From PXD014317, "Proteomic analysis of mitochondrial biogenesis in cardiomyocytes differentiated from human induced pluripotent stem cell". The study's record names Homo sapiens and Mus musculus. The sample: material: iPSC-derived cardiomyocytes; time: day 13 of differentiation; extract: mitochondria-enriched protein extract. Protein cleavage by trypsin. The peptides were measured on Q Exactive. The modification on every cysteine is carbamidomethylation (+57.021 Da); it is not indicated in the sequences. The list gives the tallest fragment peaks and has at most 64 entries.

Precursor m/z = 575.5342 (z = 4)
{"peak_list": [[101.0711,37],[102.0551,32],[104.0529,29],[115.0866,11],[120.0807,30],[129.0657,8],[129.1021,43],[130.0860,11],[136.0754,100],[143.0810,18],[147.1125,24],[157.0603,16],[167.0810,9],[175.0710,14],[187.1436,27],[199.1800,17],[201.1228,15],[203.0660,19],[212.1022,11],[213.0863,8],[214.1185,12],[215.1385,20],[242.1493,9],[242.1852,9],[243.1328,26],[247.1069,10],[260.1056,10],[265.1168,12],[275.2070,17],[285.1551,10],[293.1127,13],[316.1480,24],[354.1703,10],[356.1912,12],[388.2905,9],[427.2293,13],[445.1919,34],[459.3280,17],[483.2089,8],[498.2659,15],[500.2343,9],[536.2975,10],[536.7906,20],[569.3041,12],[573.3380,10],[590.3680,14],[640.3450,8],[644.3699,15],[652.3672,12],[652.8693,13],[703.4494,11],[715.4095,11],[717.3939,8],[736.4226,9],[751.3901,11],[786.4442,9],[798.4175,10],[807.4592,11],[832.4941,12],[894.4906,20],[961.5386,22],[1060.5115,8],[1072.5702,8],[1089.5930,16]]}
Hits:
1. SDLEMQYETLQEELMALKK | 99%
Calculated monoisotopic mass: 2298.1123 Da; Error: -2.0 ppm; Intensity explained: 66%; Bonds covered: 14 of 18; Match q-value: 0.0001; Measured neutral mass: 2298.108 Da
Peak identities:
147.1125: y1 +K
275.2070: y2 +K
388.2905: y3 +L
459.3280: y4 +A
590.3680: y5 +M
703.4494: y6 +L
832.4941: y7 +E
961.5386: y8 +E
1089.5930: y9 +Q
652.3672: y11²⁺ +TL
798.4175: y13²⁺ +YE
203.0660: b2 +SD
316.1480: b3 +L
445.1919: b4 +E
129.1021: y1-H2O
130.0860: y1-NH3
573.3380: y5-NH3
1072.5702: y9-NH3
536.2975: y9-H2O²⁺
536.7906: y9-NH3²⁺
175.0710: a2
187.1436: internal TL-CO
215.1385: internal TL
242.1493: internal LQ
242.1852: internal LK
243.1328: internal LE
260.1056: internal MQ
265.1168: internal YE-CO
293.1127: internal YE
500.2343: internal LQEE
101.0711: Q immonium
102.0551: E immonium
104.0529: M immonium
136.0754: Y immonium
652.8693: y11²⁺+i